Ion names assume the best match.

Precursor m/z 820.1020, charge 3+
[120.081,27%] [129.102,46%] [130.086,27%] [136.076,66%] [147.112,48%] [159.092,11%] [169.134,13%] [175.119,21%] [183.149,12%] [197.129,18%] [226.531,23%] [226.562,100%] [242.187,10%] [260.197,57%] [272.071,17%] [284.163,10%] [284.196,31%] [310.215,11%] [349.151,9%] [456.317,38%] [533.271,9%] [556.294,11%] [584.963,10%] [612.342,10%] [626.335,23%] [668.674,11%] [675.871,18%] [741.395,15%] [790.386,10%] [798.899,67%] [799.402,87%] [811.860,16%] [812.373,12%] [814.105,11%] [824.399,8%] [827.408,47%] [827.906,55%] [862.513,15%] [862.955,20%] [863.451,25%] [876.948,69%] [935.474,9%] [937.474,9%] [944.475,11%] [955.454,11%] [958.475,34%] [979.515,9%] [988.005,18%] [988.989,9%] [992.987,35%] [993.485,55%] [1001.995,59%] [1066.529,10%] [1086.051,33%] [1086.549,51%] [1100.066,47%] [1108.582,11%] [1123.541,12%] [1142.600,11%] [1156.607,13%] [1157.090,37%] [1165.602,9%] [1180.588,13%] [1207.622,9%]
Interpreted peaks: y(1) +K 147.11, y(2) +L 260.20, y(4) +PV 456.32, y(8) 862.51, y(10) +MD 1108.58, y(11) +V 1207.62, b(4) 556.29, b(10)++ 626.34, b(11)++ +V 675.87, b(12)++ +M 741.40, b(13)++ +D 798.90, b(14)++ +G 827.41, b(15)++ +V 876.95, b(16)++ +Y 958.48, b(17)++ +S 1002.00, b(19)++ +PV 1100.07, b(20)++ +L 1156.61, y(1)-H2O 129.10, y(1)-NH3 130.09, y(2)-H2O 242.19, y(19)-NH3++ 1086.05, y(20)-H2O++ 1142.60, b(8)-NH3 935.47, b(13)-NH3++ 790.39, b(17)-H2O++ 992.99, b(17)-NH3++ 993.49, precursor-H2O+++ 814.11, int(PV-CO) 169.13, int(PV) 197.13, int(SPV) 284.16, int(PVL) 310.22, imm. Y 136.08, imm. W 159.09, b(13)++ iso1 799.40, b(14)++ iso1 827.91, y(19)-NH3++ iso1 1086.55
Suggested sequence: RNERPEIGWIVMDGVYSPVLK (0.99)
Modified residues: none | Calculated mass: 2457.2838 Da | Error: +0.1 ppm | Bonds covered: 11 of 20 | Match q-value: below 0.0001 | Organism: Fervidobacterium pennivorans | Observed mass: 2457.284 Da | Specificity: one end was not made by the enzyme | Order not shown by the fragments: R1-R4, P5-I10, P18-V19

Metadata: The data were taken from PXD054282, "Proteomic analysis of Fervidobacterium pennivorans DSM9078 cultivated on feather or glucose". Species of origin: Fervidobacterium pennivorans DSM 9078. Experimental condition: strain: DSM 9078; genome: CP003260. Proteins were cut into peptides with trypsin. MS used: Orbitrap Exploris 480.